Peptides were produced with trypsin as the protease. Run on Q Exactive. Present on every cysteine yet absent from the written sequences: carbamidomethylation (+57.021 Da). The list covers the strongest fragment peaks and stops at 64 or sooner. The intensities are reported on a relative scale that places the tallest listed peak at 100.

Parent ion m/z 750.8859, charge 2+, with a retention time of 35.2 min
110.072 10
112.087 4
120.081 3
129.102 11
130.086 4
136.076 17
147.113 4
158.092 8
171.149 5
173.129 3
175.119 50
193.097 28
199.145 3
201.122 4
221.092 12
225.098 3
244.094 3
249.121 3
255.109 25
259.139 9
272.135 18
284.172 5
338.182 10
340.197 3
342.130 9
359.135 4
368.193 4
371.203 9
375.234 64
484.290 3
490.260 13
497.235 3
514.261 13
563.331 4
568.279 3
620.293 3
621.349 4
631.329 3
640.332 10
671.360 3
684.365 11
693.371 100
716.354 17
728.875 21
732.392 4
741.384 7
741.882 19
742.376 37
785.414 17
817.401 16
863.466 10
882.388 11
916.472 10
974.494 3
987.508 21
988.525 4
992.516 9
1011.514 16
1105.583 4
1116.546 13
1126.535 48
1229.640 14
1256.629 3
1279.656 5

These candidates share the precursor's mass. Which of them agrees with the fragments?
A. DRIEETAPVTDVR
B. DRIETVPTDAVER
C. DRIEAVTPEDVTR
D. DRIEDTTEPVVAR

C, that is, DRIEAVTPEDVTR. Compare the matched b and y ions: 9 for A, 7 for B, 16 for C and 7 for D.

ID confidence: very high
Fragment assignments:
693.37 → y12^2+
375.23 → y3
175.12 → y1
1126.54 → b10
742.38 → p-NH3^2+
255.11 → b2-NH3
987.51 → y9
741.88 → p-H2O^2+
272.14 → b2
716.35 → y6
785.41 → b7
817.40 → y7
1011.51 → b9
1229.64 → y11
514.26 → b4
490.26 → y4
1116.55 → y10
684.37 → b6
916.47 → y8
342.13 → PED internal
259.14 → y2-NH3
158.09 → y1-NH3
368.19 → b3-NH3
112.09 → Imm-R-NH3
201.12 → VT internal
497.24 → b4-NH3
173.13 → VT-CO internal
568.28 → b5-NH3
Likely also present: GYSSLELEHLSHK, 2+, precursor 750.38. Ions: y1 147.11, b2 221.09, y2 284.17, y3 371.20, y4 484.29, y5 621.35, y7 863.47, y8 992.52, y11 1279.66